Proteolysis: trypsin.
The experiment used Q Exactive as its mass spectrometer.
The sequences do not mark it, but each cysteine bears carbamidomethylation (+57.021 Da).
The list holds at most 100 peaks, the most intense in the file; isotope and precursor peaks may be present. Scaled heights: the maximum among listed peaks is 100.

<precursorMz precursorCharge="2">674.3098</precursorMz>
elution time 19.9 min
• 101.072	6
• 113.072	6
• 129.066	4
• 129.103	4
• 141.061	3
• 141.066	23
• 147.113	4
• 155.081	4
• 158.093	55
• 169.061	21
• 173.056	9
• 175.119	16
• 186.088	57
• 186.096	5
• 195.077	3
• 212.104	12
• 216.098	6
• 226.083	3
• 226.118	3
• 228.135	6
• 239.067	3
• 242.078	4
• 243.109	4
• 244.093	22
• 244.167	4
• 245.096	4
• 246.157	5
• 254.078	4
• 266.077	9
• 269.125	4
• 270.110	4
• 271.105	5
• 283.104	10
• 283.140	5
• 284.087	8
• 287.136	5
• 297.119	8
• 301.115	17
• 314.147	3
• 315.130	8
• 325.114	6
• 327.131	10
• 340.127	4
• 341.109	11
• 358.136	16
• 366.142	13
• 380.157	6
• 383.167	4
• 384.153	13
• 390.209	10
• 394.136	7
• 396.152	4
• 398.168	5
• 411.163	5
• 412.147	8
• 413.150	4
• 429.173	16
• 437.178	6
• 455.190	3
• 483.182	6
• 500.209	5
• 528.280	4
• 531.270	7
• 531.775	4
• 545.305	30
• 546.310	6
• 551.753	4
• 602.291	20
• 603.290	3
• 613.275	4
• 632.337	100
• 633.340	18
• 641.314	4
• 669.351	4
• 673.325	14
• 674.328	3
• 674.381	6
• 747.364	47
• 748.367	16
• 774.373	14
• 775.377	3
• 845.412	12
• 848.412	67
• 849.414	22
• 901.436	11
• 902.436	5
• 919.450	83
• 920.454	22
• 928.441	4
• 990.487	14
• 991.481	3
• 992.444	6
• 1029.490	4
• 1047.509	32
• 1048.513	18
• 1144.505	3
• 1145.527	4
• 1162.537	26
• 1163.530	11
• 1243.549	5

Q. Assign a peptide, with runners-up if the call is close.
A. NADGAATDSPTTAR
Reliability: confident, 99%
Other candidates: none close

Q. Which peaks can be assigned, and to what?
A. {"101.072": "int. GA-CO", "129.066": "int. GA", "158.093": "a2", "169.061": "b2-NH3", "173.056": "int. DG", "175.119": "y1", "186.088": "b2", "244.093": "int. ADG", "245.096": "int. ADG iso1", "246.157": "y2", "283.104": "b3-H2O", "284.087": "b3-NH3", "301.115": "b3", "315.130": "int. ADGA", "340.127": "b4-H2O", "341.109": "b4-NH3", "358.136": "b4", "411.163": "b5-H2O", "412.147": "b5-NH3", "413.150": "b5-NH3 iso1", "429.173": "b5", "483.182": "b6-NH3", "500.209": "b6", "528.280": "y5-NH3", "545.305": "y5", "546.310": "y5 iso1", "632.337": "y6", "633.340": "y6 iso1", "747.364": "y7", "748.367": "y7 iso1", "848.412": "y8", "849.414": "y8 iso1", "901.436": "y9-H2O", "902.436": "y9-H2O iso1", "919.450": "y9", "920.454": "y9 iso1", "990.487": "y10", "1029.490": "y11-H2O", "1047.509": "y11", "1048.513": "y11 iso1", "1162.537": "y12"}

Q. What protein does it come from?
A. UDP-N-acetylglucosamine pyrophosphorylase 1, like 1 (UAP1L1, A0A671YFM0), residues 408 to 421.

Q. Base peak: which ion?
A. The peak at m/z 632.337 belongs to y6, i.e. the last 6 residues (SPTTAR), charge 1+.

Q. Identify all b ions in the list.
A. b2, b3, b4, b5 and b6.

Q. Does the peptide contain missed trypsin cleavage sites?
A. No.